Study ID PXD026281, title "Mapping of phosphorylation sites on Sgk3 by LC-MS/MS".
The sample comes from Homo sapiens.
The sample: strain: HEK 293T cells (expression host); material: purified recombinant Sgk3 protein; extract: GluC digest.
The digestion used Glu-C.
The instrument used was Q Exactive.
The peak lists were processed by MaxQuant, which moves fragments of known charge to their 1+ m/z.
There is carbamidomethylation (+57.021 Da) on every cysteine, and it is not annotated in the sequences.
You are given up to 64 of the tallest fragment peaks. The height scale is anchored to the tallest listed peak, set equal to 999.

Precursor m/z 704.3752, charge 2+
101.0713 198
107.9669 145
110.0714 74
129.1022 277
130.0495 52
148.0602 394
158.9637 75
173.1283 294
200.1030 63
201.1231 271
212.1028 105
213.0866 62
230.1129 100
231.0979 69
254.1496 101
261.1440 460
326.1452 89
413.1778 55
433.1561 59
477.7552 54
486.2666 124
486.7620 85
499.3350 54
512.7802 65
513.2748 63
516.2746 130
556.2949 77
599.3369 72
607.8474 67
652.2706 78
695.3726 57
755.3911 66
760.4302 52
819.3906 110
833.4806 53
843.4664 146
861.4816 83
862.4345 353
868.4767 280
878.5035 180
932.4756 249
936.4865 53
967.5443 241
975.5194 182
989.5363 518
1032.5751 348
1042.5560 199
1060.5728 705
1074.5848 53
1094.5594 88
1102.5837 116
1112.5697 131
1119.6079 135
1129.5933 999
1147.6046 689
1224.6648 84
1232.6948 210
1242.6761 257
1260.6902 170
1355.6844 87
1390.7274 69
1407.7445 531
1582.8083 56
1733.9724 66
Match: KRTLSSSTQASIE
How sure: 0.50
Lower-ranked matches: KRTLSSSTQASLE, probability 0.50
The sequence fits with Ile and with Leu.
Precursor neutral mass: 1406.736 Da
What each peak is (best match): 101.0713 Imm-Q; 130.0495 y1-H2O; 148.0602 y1; 173.1283 internal-LS-CO; 200.1030 internal-QA; 201.1231 internal-LS; 212.1028 internal-TQ-H2O; 230.1129 internal-TQ; 261.1440 y2; 486.2666 b9-H2O++; 486.7620 b9-NH3++; 499.3350 b4; 695.3726 prec-H2O++; 760.4302 b7; 833.4806 a8; 843.4664 b8-H2O; 861.4816 b8; 989.5363 b9; 1032.5751 a10; 1042.5560 b10-H2O; 1060.5728 b10; 1119.6079 a11; 1129.5933 b11-H2O; 1147.6046 b11; 1232.6948 a12; 1242.6761 b12-H2O; 1260.6902 b12; 1407.7445 prec